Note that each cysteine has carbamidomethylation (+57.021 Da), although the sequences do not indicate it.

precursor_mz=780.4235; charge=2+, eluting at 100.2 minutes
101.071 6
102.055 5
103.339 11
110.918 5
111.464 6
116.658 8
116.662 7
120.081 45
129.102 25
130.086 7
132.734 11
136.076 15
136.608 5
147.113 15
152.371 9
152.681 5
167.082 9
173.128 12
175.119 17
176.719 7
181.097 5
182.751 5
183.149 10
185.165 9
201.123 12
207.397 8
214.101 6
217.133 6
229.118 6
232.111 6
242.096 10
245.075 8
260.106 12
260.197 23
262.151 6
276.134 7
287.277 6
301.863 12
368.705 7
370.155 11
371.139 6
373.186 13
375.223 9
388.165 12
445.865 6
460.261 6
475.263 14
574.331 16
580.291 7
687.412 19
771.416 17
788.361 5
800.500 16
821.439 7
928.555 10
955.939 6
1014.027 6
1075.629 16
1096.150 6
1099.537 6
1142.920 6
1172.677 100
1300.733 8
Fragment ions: [(175.119, "y_1"), (475.263, "y_4"), (574.331, "y_5"), (687.412, "y_6"), (800.500, "y_7"), (928.555, "y_8"), (1075.629, "y_9"), (1172.677, "y_10"), (1300.733, "y_11"), (260.106, "b_2"), (388.165, "b_3"), (242.096, "b_2-H2O"), (370.155, "b_3-H2O"), (371.139, "b_3-NH3"), (101.071, "a_1"), (232.111, "a_2"), (771.416, "parent-H2O 2+"), (276.134, "int(FQ)"), (373.186, "int(QPF)"), (120.081, "imm(F)")]
Sequence: QMQPFQILVQATR
Estimated confidence: very strong, 99%
Modified residues: none
Matched intensity: 50%
Bond coverage: 9 of 12
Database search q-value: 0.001
Protein match: MAM and LDL-receptor class A domain-containing protein 1 (MALRD1, A0A2B4S394)
Residues: 7215-7227
Species: Stylophora pistillata
Neutral mass: 1558.832 Da
Order not shown by the fragments: Q1-M2, Q10-T12

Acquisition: Sampled organism(s): Stylophora pistillata. Sample conditions: material: skeleton (cleaned skeletal powder); treatment: BS3 cross-linking; extract: EDTA-soluble skeletal organic matrix. Protein digestion was performed with trypsin. What were the spectra measured on? Q Exactive HF.